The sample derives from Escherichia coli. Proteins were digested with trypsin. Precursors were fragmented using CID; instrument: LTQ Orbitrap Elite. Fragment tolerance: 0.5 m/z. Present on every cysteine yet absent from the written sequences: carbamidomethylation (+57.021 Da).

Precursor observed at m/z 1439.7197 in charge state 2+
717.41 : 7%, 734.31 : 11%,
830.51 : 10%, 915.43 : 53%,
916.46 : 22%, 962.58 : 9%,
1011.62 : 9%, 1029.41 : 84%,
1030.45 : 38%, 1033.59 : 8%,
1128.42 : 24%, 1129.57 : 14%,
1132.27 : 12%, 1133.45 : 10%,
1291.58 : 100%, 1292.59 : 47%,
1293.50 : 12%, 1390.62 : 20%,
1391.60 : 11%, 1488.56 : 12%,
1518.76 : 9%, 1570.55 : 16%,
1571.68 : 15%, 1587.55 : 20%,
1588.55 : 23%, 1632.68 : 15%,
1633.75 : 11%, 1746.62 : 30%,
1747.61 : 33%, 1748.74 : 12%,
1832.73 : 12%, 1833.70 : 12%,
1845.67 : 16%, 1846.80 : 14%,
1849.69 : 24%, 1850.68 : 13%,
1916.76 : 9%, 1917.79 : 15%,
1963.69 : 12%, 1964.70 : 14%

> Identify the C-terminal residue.
Residue: lysine (K).

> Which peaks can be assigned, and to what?
* 734.31 = b6
* 915.43 = y8
* 916.46 = y8 M+1
* 1029.41 = y9
* 1030.45 = y9 M+1
* 1033.59 = b9
* 1128.42 = y10
* 1132.27 = b10
* 1133.45 = b10 M+1
* 1291.58 = y11
* 1292.59 = y11 M+1
* 1390.62 = y12
* 1391.60 = y12 M+1
* 1488.56 = b13
* 1518.76 = y13
* 1570.55 = b14-NH3
* 1571.68 = b14-NH3 M+1
* 1587.55 = b14
* 1588.55 = b14 M+1
* 1632.68 = y14
* 1633.75 = y14 M+1
* 1746.62 = y15
* 1747.61 = y15 M+1
* 1832.73 = b16-NH3
* 1833.70 = b16-NH3 M+1
* 1845.67 = y16
* 1846.80 = y16 M+1
* 1849.69 = b16
* 1850.68 = b16 M+1
* 1916.76 = y17
* 1963.69 = b17
* 1964.70 = b17 M+1

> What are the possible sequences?
NDDYLILDAVNNQVYVNPTNEVIDK
Assignment confidence: secure, 99%
Next best: none found

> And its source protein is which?
Phosphoenolpyruvate-protein phosphotransferase (ptsI, P08839), residues 214 to 238.

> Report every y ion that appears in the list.
y8, y9, y10, y11, y12, y13, y14, y15, y16 and y17.